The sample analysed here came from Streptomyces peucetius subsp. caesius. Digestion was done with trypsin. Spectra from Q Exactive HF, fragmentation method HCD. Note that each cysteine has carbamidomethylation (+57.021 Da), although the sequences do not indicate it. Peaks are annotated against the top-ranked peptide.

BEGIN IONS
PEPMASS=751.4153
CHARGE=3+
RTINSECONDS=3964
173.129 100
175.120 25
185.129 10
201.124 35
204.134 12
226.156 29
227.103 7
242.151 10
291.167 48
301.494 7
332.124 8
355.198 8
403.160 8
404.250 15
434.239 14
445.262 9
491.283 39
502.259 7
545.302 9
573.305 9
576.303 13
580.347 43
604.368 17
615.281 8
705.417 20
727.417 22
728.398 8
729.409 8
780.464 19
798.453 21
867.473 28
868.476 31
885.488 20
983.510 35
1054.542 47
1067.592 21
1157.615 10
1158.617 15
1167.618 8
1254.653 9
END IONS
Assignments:
y2+ +GK: 204.134
y3+ +S: 291.167
y4+ +I: 404.250
y5+ +S: 491.283
y6+ +L: 604.368
y7+ +T: 705.417
y8+ +Y: 868.476
y9+ +D: 983.510
y10+ +A: 1054.542
y11+ +L: 1167.618
y12+ +S: 1254.653
b2+ +SI: 201.124
b8+: 780.464
b11-H2O+: 1067.592
a2+: 173.129
internal-LA: 185.129
internal-PK: 226.156
internal-PSGI: 355.198
internal-PSGIFA: 573.305
internal-PKPSGI: 580.347
Sequences that fit:
* SIPKPSGIFASLADYTLSISGK [99%]
PTMs: none | Formula: C103H166N24O32 | Calculated monoisotopic mass: 2251.2100 Da | Precursor error: +6.2 ppm | Bonds covered: 13 of 21 | Neutral mass: 2251.224 Da